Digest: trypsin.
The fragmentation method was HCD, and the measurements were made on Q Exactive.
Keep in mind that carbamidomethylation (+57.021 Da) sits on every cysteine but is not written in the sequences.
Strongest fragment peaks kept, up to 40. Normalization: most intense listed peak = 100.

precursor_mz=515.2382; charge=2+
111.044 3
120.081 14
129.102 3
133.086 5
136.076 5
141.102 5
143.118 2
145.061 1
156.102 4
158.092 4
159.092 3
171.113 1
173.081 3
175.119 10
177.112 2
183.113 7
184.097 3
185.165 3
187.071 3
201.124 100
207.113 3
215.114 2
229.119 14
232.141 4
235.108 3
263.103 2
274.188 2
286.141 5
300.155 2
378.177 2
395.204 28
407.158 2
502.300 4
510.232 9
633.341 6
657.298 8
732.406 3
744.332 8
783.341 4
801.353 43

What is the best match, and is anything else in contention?
1. DIGSFDYGR: 99%

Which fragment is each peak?
120.081 [immonium F]; 136.076 [immonium Y]; 143.118 [int. IG-CO]; 145.061 [int. GS]; 158.092 [y1-NH3+]; 171.113 [int. IG]; 175.119 [y1+]; 201.124 [a2+]; 207.113 [int. SF-CO]; 215.114 [y2-NH3+]; 229.119 [b2+]; 232.141 [y2+]; 235.108 [int. SF]; 263.103 [int. FD]; 286.141 [b3+]; 378.177 [y3-NH3+]; 395.204 [y3+]; 407.158 [int. GSFD]; 510.232 [y4+]; 657.298 [y5+]; 744.332 [y6+]; 783.341 [y7-H2O+]; 801.353 [y7+]

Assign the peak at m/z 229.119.
Ion b2+ is the peak at m/z 229.119: the first 2 residues (DI), charge 1+.

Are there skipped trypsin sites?
No site was missed.